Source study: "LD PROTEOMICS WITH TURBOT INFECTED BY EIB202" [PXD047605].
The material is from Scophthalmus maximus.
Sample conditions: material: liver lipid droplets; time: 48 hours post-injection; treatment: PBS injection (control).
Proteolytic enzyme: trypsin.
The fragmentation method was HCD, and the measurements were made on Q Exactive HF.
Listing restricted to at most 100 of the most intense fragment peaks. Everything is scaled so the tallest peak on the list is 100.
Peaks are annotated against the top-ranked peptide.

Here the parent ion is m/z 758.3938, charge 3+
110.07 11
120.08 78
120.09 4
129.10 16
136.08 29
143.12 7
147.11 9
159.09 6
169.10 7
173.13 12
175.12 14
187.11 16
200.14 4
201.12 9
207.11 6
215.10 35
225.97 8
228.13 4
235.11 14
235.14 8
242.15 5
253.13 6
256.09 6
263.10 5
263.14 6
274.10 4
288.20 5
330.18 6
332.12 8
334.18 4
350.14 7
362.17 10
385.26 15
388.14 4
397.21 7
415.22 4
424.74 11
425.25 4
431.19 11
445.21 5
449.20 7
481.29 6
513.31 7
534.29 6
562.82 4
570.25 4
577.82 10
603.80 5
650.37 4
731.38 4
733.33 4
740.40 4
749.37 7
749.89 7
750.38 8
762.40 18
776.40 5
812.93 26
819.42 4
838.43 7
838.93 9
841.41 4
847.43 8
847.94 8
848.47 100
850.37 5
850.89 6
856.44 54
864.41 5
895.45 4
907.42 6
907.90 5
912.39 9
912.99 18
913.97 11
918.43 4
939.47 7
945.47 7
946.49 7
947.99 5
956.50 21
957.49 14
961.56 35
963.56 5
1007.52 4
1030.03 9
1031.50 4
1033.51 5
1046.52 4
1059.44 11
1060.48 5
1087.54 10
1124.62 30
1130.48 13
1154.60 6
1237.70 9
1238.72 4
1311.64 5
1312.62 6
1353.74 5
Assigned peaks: 848.47 [y7], 120.08 [Imm-F], 856.44 [y15^2], 961.56 [y8], 215.10 [b2], 1124.62 [y9], 136.08 [Imm-Y], 812.93 [y14^2], 956.50 [y17^2], 762.40 [y13^2], 912.99 [y16^2], 187.11 [a2], 385.26 [y3], 235.11 [FS internal], 175.12 [y1], 173.13 [SL-28 internal], 431.19 [b4-18], 424.74 [y7^2], 110.07 [Imm-H], 362.17 [b3], 1087.54 [y19^2], 201.12 [SL internal], 1030.03 [y18^2], 1237.70 [y10], 332.12 [DFS-18 internal], 847.94 [y15-17^2], 847.43 [y15-18^2], 750.38 [b7], 449.20 [b4], 350.14 [DFS internal], 513.31 [y4], 207.11 [FS-28 internal], 481.29 [y8^2], 1312.62 [b12], 947.99 [y17-17^2], 263.10 [DF internal], 288.20 [y2], 388.14 [TGND internal], 562.82 [y9^2], 650.37 [y5], 334.18 [a3]
Likeliest peptide: VDFSLSTGNDLYLPTHQPIR
Probability: 99%
PTMs: none
Precursor error: +4.7 ppm
Share of listed intensity explained: 65%
Bond coverage: 16 of 19
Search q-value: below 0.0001
Neutral mass: 2272.160 Da